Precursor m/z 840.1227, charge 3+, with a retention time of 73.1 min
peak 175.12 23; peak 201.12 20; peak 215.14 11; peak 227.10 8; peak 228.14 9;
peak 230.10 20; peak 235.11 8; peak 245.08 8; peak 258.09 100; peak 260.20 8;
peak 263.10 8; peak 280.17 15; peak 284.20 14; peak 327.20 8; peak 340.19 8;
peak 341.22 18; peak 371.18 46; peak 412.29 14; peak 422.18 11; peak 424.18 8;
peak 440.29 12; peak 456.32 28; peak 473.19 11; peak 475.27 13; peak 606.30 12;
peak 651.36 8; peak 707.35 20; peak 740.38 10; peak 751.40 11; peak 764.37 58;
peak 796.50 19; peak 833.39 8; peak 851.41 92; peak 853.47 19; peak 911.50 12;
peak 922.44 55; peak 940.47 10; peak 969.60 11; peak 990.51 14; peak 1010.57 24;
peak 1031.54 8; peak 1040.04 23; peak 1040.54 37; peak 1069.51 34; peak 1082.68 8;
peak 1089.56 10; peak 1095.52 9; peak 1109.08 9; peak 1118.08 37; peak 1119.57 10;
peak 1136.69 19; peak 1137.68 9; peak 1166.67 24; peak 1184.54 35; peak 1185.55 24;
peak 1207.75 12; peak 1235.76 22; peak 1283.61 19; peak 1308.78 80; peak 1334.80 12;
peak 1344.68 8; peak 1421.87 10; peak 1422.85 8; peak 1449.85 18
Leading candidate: GLIGVVTRPVSGVVDFASGTMNSVR [0.99]
Monoisotopic mass: 2517.3373 Da | Error: +3.5 ppm | Explained intensity: 54% | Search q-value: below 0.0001 | Neutral mass: 2517.346 Da
Peak labels:
| m/z | ion |
|---|---|
| 851.41 | y8 |
| 764.37 | y7 |
| 922.44 | y9 |
| 1118.08 | y22^2 |
| 1040.54 | y20^2+i |
| 1184.54 | y11 |
| 1069.51 | y10 |
| 1040.04 | y20^2 |
| 175.12 | y1 |
| 1235.76 | b13 |
| 201.12 | int(VT) |
| 707.35 | y6 |
| 1136.69 | b12 |
| 1283.61 | y12 |
| 796.50 | b8 |
| 1449.85 | b15 |
| 341.22 | b4 |
| 412.29 | a5 |
| 284.20 | b3 |
| 990.51 | y19^2 |
| 475.27 | y4 |
| 1334.80 | b14 |
| 606.30 | y5 |
| 440.29 | b5 |
| 1207.75 | a13 |
| 1089.56 | y21^2 |
| 1109.08 | y22-H2O^2 |
| 833.39 | y8-H2O |
| 235.11 | int(DF-CO) |
| 263.10 | int(DF) |

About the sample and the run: Protease used: trypsin. The method of fragmentation was HCD.